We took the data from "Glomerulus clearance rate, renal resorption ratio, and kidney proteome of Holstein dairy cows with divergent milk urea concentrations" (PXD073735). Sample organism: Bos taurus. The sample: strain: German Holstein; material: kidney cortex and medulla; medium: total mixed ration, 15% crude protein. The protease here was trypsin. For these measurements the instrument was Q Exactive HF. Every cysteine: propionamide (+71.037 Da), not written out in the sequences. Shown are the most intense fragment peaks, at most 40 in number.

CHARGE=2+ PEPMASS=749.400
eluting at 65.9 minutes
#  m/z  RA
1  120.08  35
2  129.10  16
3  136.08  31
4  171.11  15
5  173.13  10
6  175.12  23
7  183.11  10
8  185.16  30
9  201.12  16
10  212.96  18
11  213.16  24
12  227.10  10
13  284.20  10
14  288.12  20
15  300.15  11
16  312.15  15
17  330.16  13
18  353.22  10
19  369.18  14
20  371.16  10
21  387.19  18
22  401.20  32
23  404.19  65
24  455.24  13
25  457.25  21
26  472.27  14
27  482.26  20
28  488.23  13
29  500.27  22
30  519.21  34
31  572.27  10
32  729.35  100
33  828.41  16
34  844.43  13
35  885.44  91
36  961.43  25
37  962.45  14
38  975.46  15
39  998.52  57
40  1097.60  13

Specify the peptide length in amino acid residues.
The peptide has 15 residues.

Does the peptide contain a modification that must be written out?
None to report.

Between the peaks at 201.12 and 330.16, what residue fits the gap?
Gap: 129.04 | Match: glutamate (E) | Residue mass: 129.04

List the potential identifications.
LSEAVLGVPLDGGDR (99%)

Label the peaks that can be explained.
y1+ 175.12 | y4+ 404.19 | y5+ 519.21 | y7+ 729.35 | y8+ 828.41 | y9+ 885.44 | y10+ 998.52 | y11+ 1097.60 | b2+ 201.12 | b3+ 330.16 | b4+ 401.20 | b5+ 500.27 | b2-H2O+ 183.11 | b3-H2O+ 312.15 | b5-H2O+ 482.26 | a2+ 173.13 | a5+ 472.27 | internal AV 171.11 | internal VL-CO 185.16 | internal VL 213.16 | internal AVL 284.20 | internal SEA 288.12 | internal EAV 300.15 | internal SEAV 387.19